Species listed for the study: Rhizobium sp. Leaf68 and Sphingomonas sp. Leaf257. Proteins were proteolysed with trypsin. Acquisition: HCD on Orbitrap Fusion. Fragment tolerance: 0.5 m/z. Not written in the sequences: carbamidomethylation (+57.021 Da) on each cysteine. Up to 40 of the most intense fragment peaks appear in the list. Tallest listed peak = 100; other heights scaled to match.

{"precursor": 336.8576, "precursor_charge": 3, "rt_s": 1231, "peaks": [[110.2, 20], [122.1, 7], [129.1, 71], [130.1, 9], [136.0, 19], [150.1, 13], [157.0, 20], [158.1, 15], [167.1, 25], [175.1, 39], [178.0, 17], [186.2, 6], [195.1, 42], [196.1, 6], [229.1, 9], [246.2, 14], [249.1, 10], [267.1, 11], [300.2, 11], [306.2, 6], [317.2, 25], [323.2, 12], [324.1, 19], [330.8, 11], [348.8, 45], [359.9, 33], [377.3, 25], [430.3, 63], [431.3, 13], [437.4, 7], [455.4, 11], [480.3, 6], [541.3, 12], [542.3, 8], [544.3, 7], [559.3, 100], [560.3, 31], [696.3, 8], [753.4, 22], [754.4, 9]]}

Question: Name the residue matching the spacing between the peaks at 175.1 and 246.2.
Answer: Taking the difference yields 71.1, in agreement with alanine (A), residue mass 71.0.

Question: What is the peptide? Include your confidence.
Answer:
* VGVGHEIAAR	secure

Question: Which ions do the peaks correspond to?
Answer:
| m/z | ion |
|---|---|
| 129.1 | a2 |
| 157.0 | b2 or y1-H2O |
| 175.1 | y1 |
| 229.1 | y2-NH3 |
| 246.2 | y2 |
| 300.2 | y3-NH3 |
| 317.2 | y3 |
| 330.8 | parent-H2O+++ |
| 348.8 | y6++ |
| 377.3 | y7++ |
| 430.3 | y4 |
| 431.3 | y4 isotope |
| 455.4 | y9++ |
| 541.3 | y5-H2O |
| 559.3 | y5 |
| 560.3 | y5 isotope |
| 696.3 | y6 |
| 753.4 | y7 |
| 754.4 | y7 isotope |

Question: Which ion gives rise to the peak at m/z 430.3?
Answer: The ion observed at m/z 430.3 is y4. It represents the last 4 residues (IAAR), charge 1+.

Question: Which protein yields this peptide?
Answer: Isoaspartyl peptidase (HKX05_10580, A0A7Y7UTJ4, Sphingomonas sanguinis), residues 233 to 242 (shared; other genes: 4).

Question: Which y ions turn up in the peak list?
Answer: y1, y2, y3, y4, y5, y6, y7 and y9.